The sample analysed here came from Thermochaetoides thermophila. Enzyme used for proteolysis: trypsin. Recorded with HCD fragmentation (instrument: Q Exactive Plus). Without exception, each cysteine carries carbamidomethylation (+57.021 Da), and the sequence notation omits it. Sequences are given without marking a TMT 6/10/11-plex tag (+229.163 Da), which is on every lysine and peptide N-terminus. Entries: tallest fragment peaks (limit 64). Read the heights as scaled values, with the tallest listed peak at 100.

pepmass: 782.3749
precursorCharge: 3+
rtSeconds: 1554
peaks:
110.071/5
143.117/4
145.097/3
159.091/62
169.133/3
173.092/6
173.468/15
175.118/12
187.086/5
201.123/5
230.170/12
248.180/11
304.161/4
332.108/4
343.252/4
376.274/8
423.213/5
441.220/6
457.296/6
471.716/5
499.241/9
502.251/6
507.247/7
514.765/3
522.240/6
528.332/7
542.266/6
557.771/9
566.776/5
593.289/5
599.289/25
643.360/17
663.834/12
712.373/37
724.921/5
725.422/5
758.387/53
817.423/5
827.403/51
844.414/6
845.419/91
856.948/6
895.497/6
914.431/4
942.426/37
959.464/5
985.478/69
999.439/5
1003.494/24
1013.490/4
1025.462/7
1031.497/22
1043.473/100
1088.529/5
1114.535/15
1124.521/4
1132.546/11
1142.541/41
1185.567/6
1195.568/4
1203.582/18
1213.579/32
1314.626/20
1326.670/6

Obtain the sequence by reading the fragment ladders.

Given a precursor m/z of 782.3749 and a charge of 3+, the neutral mass equals 2344.103 Da.

The y-ion series, read from the C-terminus, with a start of 19.018 (water plus a proton):
y1 175.118: +156.100 = R
y2 304.161: +129.043 = E
y3 441.220: +137.059 = H
y4 542.266: +101.046 = T
y5 599.289: +57.023 = G
y6 712.373: +113.084 = L/I
y7 827.403: +115.030 = D
y8 942.426: +115.023 = D
y9 1043.473: +101.047 = T
y10 1142.541: +99.068 = V
y11 1213.579: +71.038 = A
y12 1314.626: +101.047 = T
Difference between MH+ and the last y ion: 1030.48 = residues left unassigned

Start at 1.007 (a proton) and follow the b series from the N-terminus:
b1 343.252: +342.245 = L/I with the terminal +229.16
b2 457.296: +114.044 = N
b3 528.332: +71.036 = A
b4 643.360: +115.028 = D
b5 758.387: +115.027 = D
b6 845.419: +87.032 = S
b7 1031.497: +186.078 = W
b8 1132.546: +101.049 = T
b9 1203.582: +71.036 = A

We match the spectrum to LNADDSWTAVTDDLGTHER, calculated mass 2344.113 Da. Telling L from I takes more than these masses.

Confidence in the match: 0.99
Marked peaks: imm. H at 110.071; internal TA-CO at 145.097; imm. W at 159.091; internal TA at 173.092; y1+ at 175.118; internal VT at 201.123; whole tag at 230.170; y2+ at 304.161; internal TDD at 332.108; b1+ at 343.252; y3-H2O+ at 423.213; y3+ at 441.220; b2+ at 457.296; y8++ at 471.716; y9++ at 522.240; b3+ at 528.332; y4+ at 542.266; y5+ at 599.289; b4+ at 643.360; y6+ at 712.373; b5+ at 758.387; a6+ at 817.423; y7+ at 827.403; b6+ at 845.419; y8+ at 942.426; b7-H2O+ at 1013.490; y9-H2O+ at 1025.462; b7+ at 1031.497; y9+ at 1043.473; b8-H2O+ at 1114.535; y10-H2O+ at 1124.521; b8+ at 1132.546; y10+ at 1142.541; b9-H2O+ at 1185.567; y11-H2O+ at 1195.568; b9+ at 1203.582; y11+ at 1213.579; y12+ at 1314.626